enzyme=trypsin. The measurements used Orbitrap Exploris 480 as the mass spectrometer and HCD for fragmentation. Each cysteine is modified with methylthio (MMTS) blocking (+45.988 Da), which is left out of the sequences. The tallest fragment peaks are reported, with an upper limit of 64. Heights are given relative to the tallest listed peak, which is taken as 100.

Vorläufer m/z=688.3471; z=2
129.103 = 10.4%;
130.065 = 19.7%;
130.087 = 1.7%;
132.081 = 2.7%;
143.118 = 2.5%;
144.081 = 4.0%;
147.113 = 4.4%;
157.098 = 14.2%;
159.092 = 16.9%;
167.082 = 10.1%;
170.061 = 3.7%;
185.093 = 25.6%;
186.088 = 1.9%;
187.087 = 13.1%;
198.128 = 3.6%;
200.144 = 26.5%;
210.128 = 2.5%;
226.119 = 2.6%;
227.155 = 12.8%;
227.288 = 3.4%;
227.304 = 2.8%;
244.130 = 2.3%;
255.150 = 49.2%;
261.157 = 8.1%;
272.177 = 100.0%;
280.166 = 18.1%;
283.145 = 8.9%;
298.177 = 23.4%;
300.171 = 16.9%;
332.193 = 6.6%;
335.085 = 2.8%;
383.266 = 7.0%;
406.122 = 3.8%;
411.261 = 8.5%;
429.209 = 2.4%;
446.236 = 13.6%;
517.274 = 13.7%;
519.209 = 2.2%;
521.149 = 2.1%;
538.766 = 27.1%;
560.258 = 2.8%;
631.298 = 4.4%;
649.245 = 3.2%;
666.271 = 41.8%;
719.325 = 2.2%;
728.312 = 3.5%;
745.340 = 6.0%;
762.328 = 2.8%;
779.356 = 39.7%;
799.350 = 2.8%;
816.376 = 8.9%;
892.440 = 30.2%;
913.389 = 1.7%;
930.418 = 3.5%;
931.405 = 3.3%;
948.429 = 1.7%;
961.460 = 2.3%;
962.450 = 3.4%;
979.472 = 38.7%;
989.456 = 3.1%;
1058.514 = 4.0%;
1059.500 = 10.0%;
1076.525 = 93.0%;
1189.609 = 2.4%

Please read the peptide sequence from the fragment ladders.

With m/z 688.3471 and charge 2+, the precursor has a neutral mass of 1374.680 Da.

With water plus a proton (19.018) as the starting point, the y ladder from the C-terminus reads:
y1 147.113: +128.095 = K
y2 261.157: +114.044 = N
y3 332.193: +71.036 = A
y4 446.236: +114.043 = N
y5 517.274: +71.038 = A
y6 666.271: +148.997 = C(+45.99)
y7 779.356: +113.085 = L/I
y8 892.440: +113.084 = L/I
y9 979.472: +87.032 = S
y10 1076.525: +97.053 = P
y11 1189.609: +113.084 = L/I
Gap from the last y ion to MH+: 186.08 = W

WLPSLLCANANK is the matched peptide, and its calculated mass is 1374.679 Da. These steps cannot tell L from I.

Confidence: very strong
Fragment annotation:
129.103  y1-H2O
130.087  y1-NH3
147.113  y1
157.098  int PS-CO
159.092  W immonium
167.082  int PS-H2O
185.093  int PS
186.088  int AN
244.130  y2-NH3
261.157  y2
272.177  a2
280.166  int LPS-H2O
298.177  int LPS
300.171  b2
332.193  y3
335.085  int CAN
406.122  int CANA
411.261  int LPSL
429.209  y4-NH3
446.236  y4
517.274  y5
538.766  y10++
560.258  int PSLLC
631.298  int PSLLCA
649.245  y6-NH3
666.271  y6
762.328  y7-NH3
779.356  y7
892.440  y8
961.460  y9-H2O
962.450  y9-NH3
979.472  y9
1058.514  y10-H2O
1059.500  y10-NH3
1076.525  y10
1189.609  y11